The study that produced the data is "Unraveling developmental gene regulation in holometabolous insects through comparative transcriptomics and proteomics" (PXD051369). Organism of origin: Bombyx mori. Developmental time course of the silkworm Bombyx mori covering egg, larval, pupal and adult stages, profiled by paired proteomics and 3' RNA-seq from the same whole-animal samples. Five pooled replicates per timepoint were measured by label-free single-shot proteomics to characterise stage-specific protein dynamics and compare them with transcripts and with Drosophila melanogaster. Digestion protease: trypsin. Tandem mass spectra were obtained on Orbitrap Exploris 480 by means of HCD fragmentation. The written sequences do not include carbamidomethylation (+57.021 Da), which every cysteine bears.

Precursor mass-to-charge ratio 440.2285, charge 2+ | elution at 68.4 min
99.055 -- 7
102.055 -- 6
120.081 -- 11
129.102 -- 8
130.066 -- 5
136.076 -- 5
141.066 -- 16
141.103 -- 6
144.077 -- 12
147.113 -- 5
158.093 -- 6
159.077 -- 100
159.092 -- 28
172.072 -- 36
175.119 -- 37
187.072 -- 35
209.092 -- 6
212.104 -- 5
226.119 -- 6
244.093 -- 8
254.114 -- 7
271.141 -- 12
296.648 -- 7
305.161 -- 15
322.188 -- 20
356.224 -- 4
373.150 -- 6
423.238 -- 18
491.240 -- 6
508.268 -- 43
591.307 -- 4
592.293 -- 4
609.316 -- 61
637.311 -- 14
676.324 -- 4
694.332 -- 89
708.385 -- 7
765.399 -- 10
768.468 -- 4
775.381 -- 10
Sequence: NGVWTFR - 0.99
Formula: C41H58N12O10 | Cleavages seen: 6 of 6 | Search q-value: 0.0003 | Precursor neutral mass: 878.442 Da
Fragment annotation:
99.055 -- 7 [?]
102.055 -- 6 [?]
120.081 -- 11 [F immonium]
129.102 -- 8 [?]
130.066 -- 5 [?]
136.076 -- 5 [?]
141.066 -- 16 [?]
141.103 -- 6 [?]
144.077 -- 12 [a2]
147.113 -- 5 [?]
158.093 -- 6 [y1-NH3]
159.077 -- 100 [?]
159.092 -- 28 [W immonium]
172.072 -- 36 [b2]
175.119 -- 37 [y1]
187.072 -- 35 [?]
209.092 -- 6 [?]
212.104 -- 5 [?]
226.119 -- 6 [?]
244.093 -- 8 [?]
254.114 -- 7 [b3-NH3]
271.141 -- 12 [b3]
296.648 -- 7 [y4-NH3++]
305.161 -- 15 [y4++]
322.188 -- 20 [y2]
356.224 -- 4 [?]
373.150 -- 6 [?]
423.238 -- 18 [y3]
491.240 -- 6 [?]
508.268 -- 43 [?]
591.307 -- 4 [y4-H2O]
592.293 -- 4 [y4-NH3]
609.316 -- 61 [y4]
637.311 -- 14 [?]
676.324 -- 4 [?]
694.332 -- 89 [?]
708.385 -- 7 [y5]
765.399 -- 10 [y6]
768.468 -- 4 [?]
775.381 -- 10 [?]
Probably co-isolated: DAGEWFR, 2+, precursor 440.70. Ions: 187.072 b2, 244.093 b3, 508.268 y3, 637.311 y4, 694.332 y5